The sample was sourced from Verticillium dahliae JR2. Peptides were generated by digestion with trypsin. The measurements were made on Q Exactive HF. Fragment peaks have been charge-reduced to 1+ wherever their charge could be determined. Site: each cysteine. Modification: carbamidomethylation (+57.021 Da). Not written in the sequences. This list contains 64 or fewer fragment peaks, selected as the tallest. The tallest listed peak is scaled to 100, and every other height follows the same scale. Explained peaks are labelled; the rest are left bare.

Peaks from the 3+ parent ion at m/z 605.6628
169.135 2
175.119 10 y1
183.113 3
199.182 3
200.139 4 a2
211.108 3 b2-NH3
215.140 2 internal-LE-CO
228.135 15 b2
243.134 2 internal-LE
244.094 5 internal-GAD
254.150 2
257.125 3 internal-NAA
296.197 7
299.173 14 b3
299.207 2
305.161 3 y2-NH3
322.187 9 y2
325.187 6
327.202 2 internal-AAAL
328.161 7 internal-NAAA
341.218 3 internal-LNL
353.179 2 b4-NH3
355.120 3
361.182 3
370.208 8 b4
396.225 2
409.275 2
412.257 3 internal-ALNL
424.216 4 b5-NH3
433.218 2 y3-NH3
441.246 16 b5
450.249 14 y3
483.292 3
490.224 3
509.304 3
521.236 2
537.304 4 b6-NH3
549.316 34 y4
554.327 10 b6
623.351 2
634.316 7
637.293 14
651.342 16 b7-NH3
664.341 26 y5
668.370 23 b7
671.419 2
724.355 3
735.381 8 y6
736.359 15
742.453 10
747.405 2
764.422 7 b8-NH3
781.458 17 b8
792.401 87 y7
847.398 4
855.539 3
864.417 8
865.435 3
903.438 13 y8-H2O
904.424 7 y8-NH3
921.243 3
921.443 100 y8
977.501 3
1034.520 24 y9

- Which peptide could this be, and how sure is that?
  LNAAALNLLEGADVQFR [near certain]

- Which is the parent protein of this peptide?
  ATP phosphoribosyltransferase (BJF96_g2253, A0AA44WNJ2), residues 29 to 45; the same sequence is also encoded elsewhere (other genes: 1).